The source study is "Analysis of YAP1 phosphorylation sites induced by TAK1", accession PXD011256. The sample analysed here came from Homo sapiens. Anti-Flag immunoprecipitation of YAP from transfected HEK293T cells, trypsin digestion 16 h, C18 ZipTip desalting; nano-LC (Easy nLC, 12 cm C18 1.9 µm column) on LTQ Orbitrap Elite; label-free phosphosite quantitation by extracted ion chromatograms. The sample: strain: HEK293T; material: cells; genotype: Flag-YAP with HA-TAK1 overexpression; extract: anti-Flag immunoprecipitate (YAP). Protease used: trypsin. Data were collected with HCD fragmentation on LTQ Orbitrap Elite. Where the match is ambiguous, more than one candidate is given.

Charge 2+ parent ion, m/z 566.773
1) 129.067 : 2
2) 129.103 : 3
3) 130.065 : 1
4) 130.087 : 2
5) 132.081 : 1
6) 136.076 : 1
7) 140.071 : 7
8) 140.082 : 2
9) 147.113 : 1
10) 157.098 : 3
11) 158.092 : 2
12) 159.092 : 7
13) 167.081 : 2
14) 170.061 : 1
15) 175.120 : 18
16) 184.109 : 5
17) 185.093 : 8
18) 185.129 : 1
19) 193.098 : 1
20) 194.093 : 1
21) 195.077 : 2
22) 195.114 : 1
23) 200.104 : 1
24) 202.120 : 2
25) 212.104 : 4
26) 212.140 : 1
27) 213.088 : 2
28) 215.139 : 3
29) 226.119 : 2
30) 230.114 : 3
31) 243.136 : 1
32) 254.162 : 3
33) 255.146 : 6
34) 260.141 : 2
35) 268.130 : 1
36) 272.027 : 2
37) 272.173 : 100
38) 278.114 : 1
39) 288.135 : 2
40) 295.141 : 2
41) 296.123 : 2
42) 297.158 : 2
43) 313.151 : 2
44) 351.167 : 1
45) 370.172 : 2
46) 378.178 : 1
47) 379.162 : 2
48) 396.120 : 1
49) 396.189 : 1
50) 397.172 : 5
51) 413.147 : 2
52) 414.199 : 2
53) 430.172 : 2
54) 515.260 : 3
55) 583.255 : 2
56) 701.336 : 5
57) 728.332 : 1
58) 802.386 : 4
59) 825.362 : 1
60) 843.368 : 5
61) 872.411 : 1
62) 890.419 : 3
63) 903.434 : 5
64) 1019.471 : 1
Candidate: QTTTWQDPR
Reliability: 99%
Modified residues: none; Elemental formula: C48H73N15O17; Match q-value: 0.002; Precursor neutral mass: 1131.531 Da; Residues whose order the peaks leave open: Q1-T2, Q6-D7
Identified fragments:
158.09,y1-NH3
159.09,imm W
175.12,y1
202.12,a2
212.10,b2-H2O
213.09,b2-NH3
230.11,b2
254.16,y2-H2O
255.15,y2-NH3
260.14,int(TW-CO)
272.17,y2
288.14,int(TW)
313.15,b3-H2O
370.17,y3-NH3
414.20,b4-H2O
430.17,int(WQD)
515.26,y4
701.34,y5
728.33,b6-H2O
802.39,y6
843.37,b7-H2O
903.43,y7